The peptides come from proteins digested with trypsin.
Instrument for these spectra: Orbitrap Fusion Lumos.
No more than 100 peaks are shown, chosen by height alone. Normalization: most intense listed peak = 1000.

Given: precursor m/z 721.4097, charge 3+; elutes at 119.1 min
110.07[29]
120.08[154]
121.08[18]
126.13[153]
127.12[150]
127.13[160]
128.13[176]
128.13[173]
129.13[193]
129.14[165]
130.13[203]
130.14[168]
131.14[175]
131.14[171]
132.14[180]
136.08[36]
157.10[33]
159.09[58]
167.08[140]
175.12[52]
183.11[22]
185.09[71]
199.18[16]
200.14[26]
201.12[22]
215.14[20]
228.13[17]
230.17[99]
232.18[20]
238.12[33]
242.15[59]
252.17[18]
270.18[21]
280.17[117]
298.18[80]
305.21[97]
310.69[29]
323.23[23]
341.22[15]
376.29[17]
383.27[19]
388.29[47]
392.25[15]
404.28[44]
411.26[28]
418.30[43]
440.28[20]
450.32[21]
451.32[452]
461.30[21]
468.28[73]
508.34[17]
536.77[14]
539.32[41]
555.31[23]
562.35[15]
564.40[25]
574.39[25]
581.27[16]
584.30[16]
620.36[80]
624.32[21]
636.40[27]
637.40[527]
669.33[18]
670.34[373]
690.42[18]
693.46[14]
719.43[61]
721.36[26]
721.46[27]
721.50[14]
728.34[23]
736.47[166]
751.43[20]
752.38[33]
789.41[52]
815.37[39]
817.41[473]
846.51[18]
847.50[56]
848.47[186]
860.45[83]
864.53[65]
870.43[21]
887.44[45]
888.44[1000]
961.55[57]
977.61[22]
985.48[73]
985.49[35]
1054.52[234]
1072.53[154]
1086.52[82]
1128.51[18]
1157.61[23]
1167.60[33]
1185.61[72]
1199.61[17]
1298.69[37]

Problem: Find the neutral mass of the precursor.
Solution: 2161.207 Da, where the mass equals 3 times (m/z − 1.00728).

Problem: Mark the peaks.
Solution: 451.32: y1 +K(+304.21); 637.40: y2 +W; 736.47: y3 +V; 864.53: y4 +Q; 977.61: y5 +L; 468.28: b1 +(+304.21)-Y; 555.31: b2 +S; 670.34: b3 +D; 817.41: b4 +F; 888.44: b5 +A; 985.49: b6 +P; 1072.53: b7 +S; 1185.61: b8 +L; 1298.69: b9 +L; 310.69: y2-NH3++; 846.51: y4-H2O; 847.50: y4-NH3; 870.43: b5-H2O; 1054.52: b7-H2O; 1167.60: b8-H2O; 440.28: a1; 789.41: a4; 860.45: a5; 1157.61: a8; 157.10: PS-CO internal; 167.08: PS-H2O internal; 183.11: SL-H2O internal; 185.09: PS internal; 200.14: QV-CO internal; 201.12: SL internal; 228.13: QV internal; 242.15: LQ internal; 280.17: PSL-H2O internal; 298.18: PSL internal; 341.22: LQV internal; 411.26: PSLL internal; 539.32: PSLLQ internal; 120.08: imm F; 136.08: imm Y; 159.09: imm W; 305.21: whole tag; 126.13: reporter ion; 127.12: reporter ion; 127.13: reporter ion; 128.13: reporter ion; 128.13: reporter ion; 129.13: reporter ion; 129.14: reporter ion; 130.13: reporter ion; 130.14: reporter ion; 131.14: reporter ion; 131.14: reporter ion; 132.14: reporter ion; 121.08: imm F 13C

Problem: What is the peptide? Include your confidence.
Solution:
  (+304.21)-YSDFAPSLLQVWK(+304.21) - very strong, 99%

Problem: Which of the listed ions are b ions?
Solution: b1, b2, b3, b4, b5, b6, b7, b8 and b9.

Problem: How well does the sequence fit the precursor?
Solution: With a calculated m/z of 721.4096, the error comes to +0.2 ppm.

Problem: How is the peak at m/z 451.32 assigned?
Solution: What appears at m/z 451.32 is y1, namely the last residue (K), charge 1+.

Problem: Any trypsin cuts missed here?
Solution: Zero.